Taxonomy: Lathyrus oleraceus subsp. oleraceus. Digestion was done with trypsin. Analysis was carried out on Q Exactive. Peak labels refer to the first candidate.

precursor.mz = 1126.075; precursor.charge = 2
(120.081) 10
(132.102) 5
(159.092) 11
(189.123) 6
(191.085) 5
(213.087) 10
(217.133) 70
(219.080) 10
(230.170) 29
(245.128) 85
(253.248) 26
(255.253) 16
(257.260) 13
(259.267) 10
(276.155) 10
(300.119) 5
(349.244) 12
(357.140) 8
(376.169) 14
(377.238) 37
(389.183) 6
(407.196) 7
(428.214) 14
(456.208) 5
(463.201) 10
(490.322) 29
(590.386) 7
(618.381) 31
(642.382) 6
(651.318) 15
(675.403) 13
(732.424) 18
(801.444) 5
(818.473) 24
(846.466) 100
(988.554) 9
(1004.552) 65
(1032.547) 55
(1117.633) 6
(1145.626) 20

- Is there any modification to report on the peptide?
  Yes: a TMT 6/10/11-plex tag on the N-terminus.

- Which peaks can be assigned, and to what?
  120.081 imm(F)
132.102 y1
159.092 imm(W)
189.123 y2
191.085 int(MS-CO)
213.087 int(PD)
217.133 int(PF-CO)
219.080 int(MS)
230.170 whole tag
245.128 int(PF)
276.155 y3
300.119 int(PDS)
349.244 a1
357.140 int(PDSG)
376.169 int(PFM)
377.238 b1
389.183 y4-H2O
407.196 y4
456.208 int(PDSGV)
463.201 int(PFMS)
490.322 b2
590.386 a3
618.381 b3
651.318 y6
675.403 b4
732.424 b5
818.473 a6
846.466 b6
1004.552 a7
1032.547 b7
1117.633 a8
1145.626 b8

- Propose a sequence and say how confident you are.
  (tmt)-FLQGGNWIPDSGVPFMSGI, 99%

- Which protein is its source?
  Pectinesterase (KIW84_076417, A0A9D4VWF3, Pisum sativum), residues 472 to 490.

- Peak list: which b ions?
  b1, b2, b3, b4, b5, b6, b7 and b8.